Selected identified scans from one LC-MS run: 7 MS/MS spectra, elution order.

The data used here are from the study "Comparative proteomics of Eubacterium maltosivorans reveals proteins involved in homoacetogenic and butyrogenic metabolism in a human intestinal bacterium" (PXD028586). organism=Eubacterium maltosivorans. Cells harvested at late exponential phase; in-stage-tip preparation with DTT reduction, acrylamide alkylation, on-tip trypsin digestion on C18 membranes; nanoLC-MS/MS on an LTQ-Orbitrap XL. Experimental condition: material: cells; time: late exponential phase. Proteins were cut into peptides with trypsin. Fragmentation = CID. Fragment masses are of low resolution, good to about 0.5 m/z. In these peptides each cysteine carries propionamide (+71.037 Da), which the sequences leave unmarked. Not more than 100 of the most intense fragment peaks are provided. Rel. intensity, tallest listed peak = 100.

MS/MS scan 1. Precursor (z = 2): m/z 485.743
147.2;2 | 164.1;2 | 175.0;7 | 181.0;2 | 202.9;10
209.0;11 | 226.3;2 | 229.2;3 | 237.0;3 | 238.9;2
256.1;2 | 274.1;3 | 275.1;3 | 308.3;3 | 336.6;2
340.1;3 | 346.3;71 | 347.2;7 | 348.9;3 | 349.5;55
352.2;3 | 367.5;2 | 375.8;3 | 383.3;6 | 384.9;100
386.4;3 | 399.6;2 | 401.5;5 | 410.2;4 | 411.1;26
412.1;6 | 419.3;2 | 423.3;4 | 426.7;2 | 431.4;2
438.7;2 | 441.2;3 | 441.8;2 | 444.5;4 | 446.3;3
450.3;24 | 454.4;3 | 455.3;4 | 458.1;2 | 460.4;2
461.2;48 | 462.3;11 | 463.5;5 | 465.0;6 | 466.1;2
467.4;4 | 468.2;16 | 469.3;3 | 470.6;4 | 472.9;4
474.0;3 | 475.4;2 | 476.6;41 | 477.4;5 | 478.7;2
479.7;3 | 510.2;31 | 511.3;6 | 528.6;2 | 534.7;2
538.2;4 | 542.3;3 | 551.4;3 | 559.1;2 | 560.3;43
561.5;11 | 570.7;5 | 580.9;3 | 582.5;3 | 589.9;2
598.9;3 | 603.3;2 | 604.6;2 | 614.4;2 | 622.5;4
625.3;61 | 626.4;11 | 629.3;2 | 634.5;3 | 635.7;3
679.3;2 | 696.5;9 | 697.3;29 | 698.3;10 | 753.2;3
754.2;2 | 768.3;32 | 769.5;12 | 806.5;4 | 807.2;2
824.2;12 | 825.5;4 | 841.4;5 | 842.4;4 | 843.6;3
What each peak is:
ion	m/z
y8(2+)	384.9
y4	346.3
b6	625.3
y7(2+)	349.5
y5	461.2
y6	560.3
precursor-H2O(2+)	476.6
y8	768.3
b5	510.2
y7	697.3
b4	411.1
y9(2+)	450.3
b9	824.2
y8+i	769.5
b6+i	626.4
y5+i	462.3
y6+i	561.5
b2	202.9
y7+i	698.3
a2	175.0
b5+i	511.3
b4+i	412.1
y3	275.1
b8	753.2
b3	274.1
b8+i	754.2
Potential peptides:
1. AMAHVN[+0.9840]AGAK - high
Intensity explained: 73% | Observed mass: 969.471 Da

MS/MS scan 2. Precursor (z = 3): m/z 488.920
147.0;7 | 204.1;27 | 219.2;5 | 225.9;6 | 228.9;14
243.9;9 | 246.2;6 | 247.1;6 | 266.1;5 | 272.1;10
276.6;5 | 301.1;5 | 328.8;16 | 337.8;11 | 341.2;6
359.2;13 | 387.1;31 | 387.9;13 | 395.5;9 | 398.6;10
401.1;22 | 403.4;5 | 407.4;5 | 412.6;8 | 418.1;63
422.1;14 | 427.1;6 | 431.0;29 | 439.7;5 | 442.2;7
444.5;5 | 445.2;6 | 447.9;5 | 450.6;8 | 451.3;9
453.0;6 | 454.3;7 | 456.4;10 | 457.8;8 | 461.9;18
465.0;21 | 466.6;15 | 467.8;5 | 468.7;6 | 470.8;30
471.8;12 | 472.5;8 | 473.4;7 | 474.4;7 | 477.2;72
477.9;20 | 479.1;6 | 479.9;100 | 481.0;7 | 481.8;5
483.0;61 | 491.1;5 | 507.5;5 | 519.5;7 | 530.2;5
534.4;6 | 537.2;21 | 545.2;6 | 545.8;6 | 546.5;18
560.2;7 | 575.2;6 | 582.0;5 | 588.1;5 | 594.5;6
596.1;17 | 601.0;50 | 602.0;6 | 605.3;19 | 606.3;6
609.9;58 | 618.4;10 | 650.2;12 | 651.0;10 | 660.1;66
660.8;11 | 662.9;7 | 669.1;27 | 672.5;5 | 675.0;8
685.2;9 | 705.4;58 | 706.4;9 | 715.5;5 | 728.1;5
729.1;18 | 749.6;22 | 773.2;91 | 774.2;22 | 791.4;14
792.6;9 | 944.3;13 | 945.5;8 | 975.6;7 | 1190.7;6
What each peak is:
ion	m/z
b11(2+)	660.1
precursor-H2O(3+)	483.0
y10(2+)	609.9
y10-H2O(2+)	601.0
y7(2+)	431.0
y4 or b9-H2O(2+)	537.2
b8(2+)	465.0
b5	605.3
b9(2+)	546.5
b10(2+)	596.1
b7	791.4
y5(2+)	337.8
y6(2+)	395.5
y1	147.0
y8	975.6
b10	1190.7
b5+i	606.3
y9(2+)	545.8
a2	219.2
Potential peptides:
1. FVKDN[+0.9840]ADHYVKK - fairly high
Intensity explained: 28% | Observed mass: 1463.738 Da

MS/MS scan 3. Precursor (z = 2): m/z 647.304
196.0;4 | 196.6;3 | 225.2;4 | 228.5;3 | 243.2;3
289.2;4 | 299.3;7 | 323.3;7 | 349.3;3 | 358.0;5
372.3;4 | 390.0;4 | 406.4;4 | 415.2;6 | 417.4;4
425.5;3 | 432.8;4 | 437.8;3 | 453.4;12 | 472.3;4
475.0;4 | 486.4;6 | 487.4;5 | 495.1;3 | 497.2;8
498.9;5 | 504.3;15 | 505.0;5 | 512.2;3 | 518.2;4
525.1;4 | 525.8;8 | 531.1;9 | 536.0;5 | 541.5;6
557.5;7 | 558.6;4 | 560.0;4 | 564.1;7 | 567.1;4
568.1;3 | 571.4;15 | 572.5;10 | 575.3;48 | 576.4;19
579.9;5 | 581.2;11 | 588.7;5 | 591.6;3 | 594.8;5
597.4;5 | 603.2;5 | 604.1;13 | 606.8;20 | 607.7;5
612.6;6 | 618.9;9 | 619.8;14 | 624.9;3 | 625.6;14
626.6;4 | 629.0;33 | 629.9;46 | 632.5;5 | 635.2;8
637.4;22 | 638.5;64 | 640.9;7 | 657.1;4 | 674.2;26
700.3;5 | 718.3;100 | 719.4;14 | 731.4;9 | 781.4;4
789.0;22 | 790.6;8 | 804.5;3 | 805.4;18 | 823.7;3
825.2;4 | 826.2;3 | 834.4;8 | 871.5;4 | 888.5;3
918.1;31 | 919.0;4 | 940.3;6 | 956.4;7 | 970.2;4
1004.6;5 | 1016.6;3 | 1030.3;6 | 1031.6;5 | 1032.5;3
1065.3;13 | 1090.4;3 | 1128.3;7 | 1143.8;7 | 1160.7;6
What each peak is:
ion	m/z
b6	718.3
precursor-NH3(2+)	638.5
y5	575.3
b8	918.1
y6	674.2
y5+i	576.4
y7	805.4
y4	504.3
b6+i	719.4
y9	1065.3
y3-NH3	358.0
b6-H2O	700.3
b8+i	919.0
Potential peptides:
1. VKEMMVAENQN as its M+1 isotope - high
Intensity explained: 38% | Observed mass: 1292.593 Da (M+1 peak)

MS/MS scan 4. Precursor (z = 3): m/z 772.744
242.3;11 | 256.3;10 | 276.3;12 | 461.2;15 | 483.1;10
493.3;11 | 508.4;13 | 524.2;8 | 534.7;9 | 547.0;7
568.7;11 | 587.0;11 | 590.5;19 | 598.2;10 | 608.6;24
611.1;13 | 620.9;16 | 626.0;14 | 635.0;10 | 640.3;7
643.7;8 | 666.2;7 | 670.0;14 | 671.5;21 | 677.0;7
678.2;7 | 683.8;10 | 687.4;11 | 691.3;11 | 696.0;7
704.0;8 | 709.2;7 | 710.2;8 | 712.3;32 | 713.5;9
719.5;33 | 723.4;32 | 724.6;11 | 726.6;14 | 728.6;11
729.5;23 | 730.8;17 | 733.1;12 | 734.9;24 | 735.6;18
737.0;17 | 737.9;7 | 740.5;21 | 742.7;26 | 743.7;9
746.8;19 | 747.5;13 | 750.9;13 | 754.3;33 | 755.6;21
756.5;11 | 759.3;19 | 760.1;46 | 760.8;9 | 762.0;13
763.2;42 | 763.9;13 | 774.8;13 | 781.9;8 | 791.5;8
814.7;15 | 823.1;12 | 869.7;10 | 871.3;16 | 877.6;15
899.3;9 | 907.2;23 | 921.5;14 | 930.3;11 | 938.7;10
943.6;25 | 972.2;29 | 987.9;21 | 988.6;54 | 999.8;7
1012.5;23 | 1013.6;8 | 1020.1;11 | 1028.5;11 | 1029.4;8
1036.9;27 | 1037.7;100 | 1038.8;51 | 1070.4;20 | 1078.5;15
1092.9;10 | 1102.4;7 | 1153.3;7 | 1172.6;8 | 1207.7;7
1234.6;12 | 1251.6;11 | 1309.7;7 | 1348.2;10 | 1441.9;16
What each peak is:
ion	m/z
y19(2+)	1037.7
y18(2+)	988.6
b18(2+)	972.2
b9	1012.5
y17(2+)	907.2
y6	671.5
b14(2+)	759.3
y13	1441.9
b2	242.3
b19(2+)	1028.5
b9+i	1013.6
y20(2+)	1102.4
y11	1207.7
Potential peptides:
1. LKVYAGNEHPHAAQ[+0.9840]KPEALEI - fairly high
Intensity explained: 21% | Observed mass: 2315.210 Da

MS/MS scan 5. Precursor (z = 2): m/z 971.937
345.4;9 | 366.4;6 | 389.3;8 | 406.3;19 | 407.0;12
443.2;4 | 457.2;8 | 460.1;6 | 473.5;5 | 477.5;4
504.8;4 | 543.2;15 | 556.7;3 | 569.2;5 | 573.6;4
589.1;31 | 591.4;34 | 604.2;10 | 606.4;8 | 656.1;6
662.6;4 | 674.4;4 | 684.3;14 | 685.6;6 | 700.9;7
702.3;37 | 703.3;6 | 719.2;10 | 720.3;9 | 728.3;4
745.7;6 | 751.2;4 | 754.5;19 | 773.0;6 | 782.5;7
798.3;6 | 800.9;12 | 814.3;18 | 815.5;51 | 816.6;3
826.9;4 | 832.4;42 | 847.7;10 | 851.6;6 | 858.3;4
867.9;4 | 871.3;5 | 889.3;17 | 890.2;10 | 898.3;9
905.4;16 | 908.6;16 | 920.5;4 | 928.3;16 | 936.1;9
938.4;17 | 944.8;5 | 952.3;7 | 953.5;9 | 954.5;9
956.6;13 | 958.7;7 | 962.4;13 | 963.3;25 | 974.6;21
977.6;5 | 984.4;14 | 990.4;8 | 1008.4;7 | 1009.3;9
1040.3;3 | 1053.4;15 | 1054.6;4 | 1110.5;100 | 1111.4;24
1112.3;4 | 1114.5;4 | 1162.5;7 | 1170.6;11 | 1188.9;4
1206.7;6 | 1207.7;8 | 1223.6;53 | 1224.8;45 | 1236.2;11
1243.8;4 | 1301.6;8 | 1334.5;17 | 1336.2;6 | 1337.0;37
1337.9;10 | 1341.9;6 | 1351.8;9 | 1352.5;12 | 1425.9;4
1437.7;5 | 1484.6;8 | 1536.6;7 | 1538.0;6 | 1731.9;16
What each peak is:
ion	m/z
y11	1110.5
y12	1223.6
b8-NH3	815.5
y12+i	1224.8
b8	832.4
y13	1337.0
b7-NH3	702.3
y6	591.4
b6-NH3	589.1
precursor-NH3(2+)	963.3
y11+i	1111.4
y4	406.3
y7	754.5
b8-H2O	814.3
b13-NH3	1334.5
b9	889.3
b10-H2O	928.3
y10	1053.4
precursor-H2O(2+)	962.4
b12-H2O	1170.6
y13+i	1337.9
b7	719.2
b9+i	890.2
b13	1351.8
b6	606.4
y4-NH3	389.3
b15	1536.6
b7-NH3+i	703.3
y12-NH3	1206.7
b9-H2O	871.3
b8-NH3+i	816.6
Potential peptides:
1. DNDGGFIIGGQNYGQGSSR as its M+1 isotope - fairly high
Intensity explained: 57% | Observed mass: 1941.859 Da (M+1 peak)

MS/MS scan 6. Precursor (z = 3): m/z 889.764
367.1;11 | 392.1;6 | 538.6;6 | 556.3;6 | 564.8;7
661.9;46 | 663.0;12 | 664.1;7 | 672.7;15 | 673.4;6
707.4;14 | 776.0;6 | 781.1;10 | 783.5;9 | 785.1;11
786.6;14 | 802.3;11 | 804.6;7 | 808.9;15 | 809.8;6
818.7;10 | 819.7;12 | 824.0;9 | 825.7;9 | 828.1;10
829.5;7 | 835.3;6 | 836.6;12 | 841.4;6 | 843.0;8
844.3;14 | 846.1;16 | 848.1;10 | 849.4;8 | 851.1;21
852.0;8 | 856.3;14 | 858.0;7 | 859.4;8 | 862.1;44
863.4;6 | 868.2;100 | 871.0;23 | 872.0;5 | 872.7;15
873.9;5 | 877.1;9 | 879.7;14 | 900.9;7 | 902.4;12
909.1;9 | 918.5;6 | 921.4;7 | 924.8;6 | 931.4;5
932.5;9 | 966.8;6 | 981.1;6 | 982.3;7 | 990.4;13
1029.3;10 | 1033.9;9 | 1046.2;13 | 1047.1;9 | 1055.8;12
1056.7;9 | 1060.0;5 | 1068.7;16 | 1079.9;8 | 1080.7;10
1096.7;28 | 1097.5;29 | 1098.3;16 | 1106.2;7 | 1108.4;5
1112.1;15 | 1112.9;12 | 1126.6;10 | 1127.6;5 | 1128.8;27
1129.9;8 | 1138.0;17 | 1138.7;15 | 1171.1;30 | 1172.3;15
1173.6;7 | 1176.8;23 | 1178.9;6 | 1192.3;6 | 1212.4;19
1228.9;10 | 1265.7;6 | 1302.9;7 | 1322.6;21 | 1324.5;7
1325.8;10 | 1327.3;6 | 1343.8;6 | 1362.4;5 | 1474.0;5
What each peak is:
ion	m/z
y15(2+)	868.2
y11(2+)	661.9
y9	1096.7
b20-H2O(2+)	1128.8
y20(2+)	1176.8
y11	1322.6
y21(2+)	1212.4
b20(2+)	1138.0
y19(2+)	1112.1
b12(2+)	672.7
y17(2+)	990.4
y18(2+)	1055.8
b7	802.3
b9	1029.3
y14(2+)	818.7
y16(2+)	932.5
y13(2+)	783.5
y8	982.3
y3	392.1
b5	556.3
b12	1343.8
y7	835.3
Potential peptides:
1. EIAEIMDKVAKDPENM[+15.9949]TNLDACK as its M+2 isotope - fairly high
2. EIAEIMDKVAKDPEN[+0.9840]M[+15.9949]TNLDACK as its M+1 isotope - very low
The 1 Da shift has two readings: isotope or deamidation.
Intensity explained: 34% | Observed mass: 2666.270 Da (M+2 peak)

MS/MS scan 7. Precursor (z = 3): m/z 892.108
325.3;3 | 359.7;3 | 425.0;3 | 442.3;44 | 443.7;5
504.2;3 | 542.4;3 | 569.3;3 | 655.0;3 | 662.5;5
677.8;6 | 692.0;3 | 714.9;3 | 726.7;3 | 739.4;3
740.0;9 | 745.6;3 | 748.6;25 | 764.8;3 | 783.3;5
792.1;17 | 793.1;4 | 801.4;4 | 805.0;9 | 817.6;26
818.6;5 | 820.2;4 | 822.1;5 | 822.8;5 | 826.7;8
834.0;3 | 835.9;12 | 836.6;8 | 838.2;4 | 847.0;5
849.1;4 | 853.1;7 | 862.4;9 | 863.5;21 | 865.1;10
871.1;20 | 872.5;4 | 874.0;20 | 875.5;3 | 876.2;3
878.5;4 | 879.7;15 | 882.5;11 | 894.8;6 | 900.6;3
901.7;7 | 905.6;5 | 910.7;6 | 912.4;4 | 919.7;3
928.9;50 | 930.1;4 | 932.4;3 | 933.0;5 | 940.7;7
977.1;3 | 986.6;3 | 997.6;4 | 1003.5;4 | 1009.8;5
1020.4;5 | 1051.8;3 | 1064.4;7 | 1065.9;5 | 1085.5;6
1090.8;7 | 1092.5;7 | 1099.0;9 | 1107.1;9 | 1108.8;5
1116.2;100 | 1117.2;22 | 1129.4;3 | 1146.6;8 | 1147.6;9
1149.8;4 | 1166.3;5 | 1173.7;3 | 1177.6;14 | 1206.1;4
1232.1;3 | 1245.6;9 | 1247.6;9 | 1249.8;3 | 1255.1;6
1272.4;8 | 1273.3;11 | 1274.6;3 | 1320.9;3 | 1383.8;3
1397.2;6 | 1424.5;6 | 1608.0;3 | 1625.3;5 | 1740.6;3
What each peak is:
ion	m/z
b20(2+)	1116.2
b17(2+)	928.9
y4	442.3
y7	817.6
b13(2+)	748.6
b14(2+)	792.1
y11	1177.6
b15(2+)	835.9
b20-H2O(2+)	1107.1
b11	1245.6
y23(2+)	1272.4
b10	1146.6
b7	836.6
y7+i	818.6
y9	1003.5
b12(2+)	692.0
y8	932.4
b23(2+)	1249.8
b18(2+)	977.1
Potential peptides:
1. KDTFNETPNVVHLSSADPYDPGLR as its M+2 isotope - high
Intensity explained: 42% | Observed mass: 2673.302 Da (M+2 peak)